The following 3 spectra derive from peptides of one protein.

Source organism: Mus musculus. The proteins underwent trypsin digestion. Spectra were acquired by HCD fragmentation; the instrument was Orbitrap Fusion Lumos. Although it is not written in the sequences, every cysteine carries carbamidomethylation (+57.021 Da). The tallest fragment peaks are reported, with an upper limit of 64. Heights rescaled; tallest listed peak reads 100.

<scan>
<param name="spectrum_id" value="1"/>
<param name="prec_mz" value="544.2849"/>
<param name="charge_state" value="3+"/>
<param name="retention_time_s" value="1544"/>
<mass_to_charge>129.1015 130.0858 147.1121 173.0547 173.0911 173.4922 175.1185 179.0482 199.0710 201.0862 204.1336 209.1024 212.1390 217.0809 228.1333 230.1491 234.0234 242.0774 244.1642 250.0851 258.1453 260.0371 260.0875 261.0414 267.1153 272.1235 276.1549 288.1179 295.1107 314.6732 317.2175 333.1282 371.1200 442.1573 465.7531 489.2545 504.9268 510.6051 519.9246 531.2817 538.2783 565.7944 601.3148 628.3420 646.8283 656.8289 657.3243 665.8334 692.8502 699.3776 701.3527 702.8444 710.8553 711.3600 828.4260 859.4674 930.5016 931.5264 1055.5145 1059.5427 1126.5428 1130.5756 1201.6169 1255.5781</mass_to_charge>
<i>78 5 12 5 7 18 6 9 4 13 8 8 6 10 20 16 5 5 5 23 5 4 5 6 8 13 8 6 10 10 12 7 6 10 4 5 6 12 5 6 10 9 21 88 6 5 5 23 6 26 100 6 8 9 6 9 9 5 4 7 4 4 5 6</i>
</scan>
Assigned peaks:
* 129.1015 = y1-H2O+
* 130.0858 = y1-NH3+
* 147.1121 = y1+
* 212.1390 = b2-H2O+
* 230.1491 = b2+
* 258.1453 = y2-H2O+
* 272.1235 = internal AEA
* 276.1549 = y2+
* 465.7531 = y8++
* 510.6051 = y14+++
* 538.2783 = prec-H2O+++
* 565.7944 = y10++
* 601.3148 = y11++
* 656.8289 = y12-H2O++
* 657.3243 = y12-NH3++
* 665.8334 = y12++
* 701.3527 = b7+
* 859.4674 = y7+
* 930.5016 = y8+
* 1059.5427 = y9+
* 1130.5756 = y10+
* 1201.6169 = y11+
Putative IDs: {"TKAEAAEAANRELEK": "firm"}

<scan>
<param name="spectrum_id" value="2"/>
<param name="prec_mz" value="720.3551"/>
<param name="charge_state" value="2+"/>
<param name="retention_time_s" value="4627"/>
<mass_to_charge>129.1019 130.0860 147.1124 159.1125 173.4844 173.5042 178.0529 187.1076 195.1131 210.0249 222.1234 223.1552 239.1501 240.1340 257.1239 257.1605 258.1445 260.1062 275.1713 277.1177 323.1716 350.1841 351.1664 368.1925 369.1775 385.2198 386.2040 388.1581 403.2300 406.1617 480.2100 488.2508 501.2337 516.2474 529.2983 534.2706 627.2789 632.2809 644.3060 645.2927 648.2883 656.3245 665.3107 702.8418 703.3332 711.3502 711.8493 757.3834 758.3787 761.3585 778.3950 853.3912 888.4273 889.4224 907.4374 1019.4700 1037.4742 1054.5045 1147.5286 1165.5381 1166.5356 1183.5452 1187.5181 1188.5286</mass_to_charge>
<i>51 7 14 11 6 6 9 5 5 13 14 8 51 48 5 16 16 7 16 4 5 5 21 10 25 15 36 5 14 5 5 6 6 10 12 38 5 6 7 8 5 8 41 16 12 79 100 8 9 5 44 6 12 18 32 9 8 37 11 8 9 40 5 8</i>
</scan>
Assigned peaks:
* 129.1019 = y1-H2O+
* 130.0860 = y1-NH3+
* 147.1124 = y1+
* 239.1501 = b2-H2O+
* 240.1340 = b2-NH3+
* 257.1239 = internal QQ
* 257.1605 = b2+
* 258.1445 = y2-NH3+
* 260.1062 = internal MQ
* 275.1713 = y2+
* 277.1177 = internal EF
* 368.1925 = b3-H2O+
* 369.1775 = b3-NH3+
* 385.2198 = y3-H2O+
* 386.2040 = b3+
* 403.2300 = y3+
* 406.1617 = internal EFE
* 516.2474 = b4-NH3+
* 534.2706 = y4+
* 644.3060 = b5-H2O+
* 645.2927 = b5-NH3+
* 648.2883 = y5-NH3+
* 656.3245 = y10++
* 665.3107 = y5+
* 711.3502 = prec-H2O++
* 711.8493 = prec-H2O++ isotope
* 757.3834 = b6-H2O+
* 758.3787 = b6-NH3+
* 778.3950 = y6+
* 888.4273 = b7-H2O+
* 907.4374 = y7+
* 1019.4700 = b8-H2O+
* 1037.4742 = b8+
* 1054.5045 = y8+
* 1147.5286 = b9-H2O+
* 1165.5381 = b9+
* 1166.5356 = b9+ isotope
* 1183.5452 = y9+
Putative IDs: {"QKEFELMMQQK": "firm"}

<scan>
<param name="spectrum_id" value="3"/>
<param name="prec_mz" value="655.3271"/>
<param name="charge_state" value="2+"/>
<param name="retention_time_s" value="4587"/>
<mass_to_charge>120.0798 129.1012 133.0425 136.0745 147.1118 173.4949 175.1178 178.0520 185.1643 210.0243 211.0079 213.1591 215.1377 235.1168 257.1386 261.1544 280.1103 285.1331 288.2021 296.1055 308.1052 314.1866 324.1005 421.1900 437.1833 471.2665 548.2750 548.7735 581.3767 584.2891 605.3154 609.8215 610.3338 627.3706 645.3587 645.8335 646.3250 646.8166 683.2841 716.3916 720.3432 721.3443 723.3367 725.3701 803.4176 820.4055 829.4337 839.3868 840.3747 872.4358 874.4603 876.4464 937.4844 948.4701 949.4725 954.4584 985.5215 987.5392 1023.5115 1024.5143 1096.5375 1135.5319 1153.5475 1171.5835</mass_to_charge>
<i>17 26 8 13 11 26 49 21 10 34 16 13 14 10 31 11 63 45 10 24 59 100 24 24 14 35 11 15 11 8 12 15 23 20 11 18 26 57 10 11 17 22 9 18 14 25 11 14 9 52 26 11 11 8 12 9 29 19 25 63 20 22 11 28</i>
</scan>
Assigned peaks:
* 120.0798 = imm(F)
* 133.0425 = a1+
* 175.1178 = y1+
* 280.1103 = a2+
* 308.1052 = b2+
* 314.1866 = y5++
* 421.1900 = b3+
* 471.2665 = y4+
* 610.3338 = y5-NH3+
* 627.3706 = y5+
* 646.3250 = prec-H2O++
* 646.8166 = prec-NH3++
* 683.2841 = b5+
* 725.3701 = y6-NH3+
* 839.3868 = b6+
* 872.4358 = y7-NH3+
* 985.5215 = y8-NH3+
* 1135.5319 = b9+
Putative IDs: {"CFIFDRPAQR": "firm"}

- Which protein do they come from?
  Guanylate-binding protein 2 (Gbp2, Q9Z0E6).

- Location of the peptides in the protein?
  CFIFDRPAQR (233-242), TKAEAAEAANRELEK (492-506), QKEFELMMQQK (508-518).

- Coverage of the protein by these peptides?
  6% of the protein: 36 of 589 residues.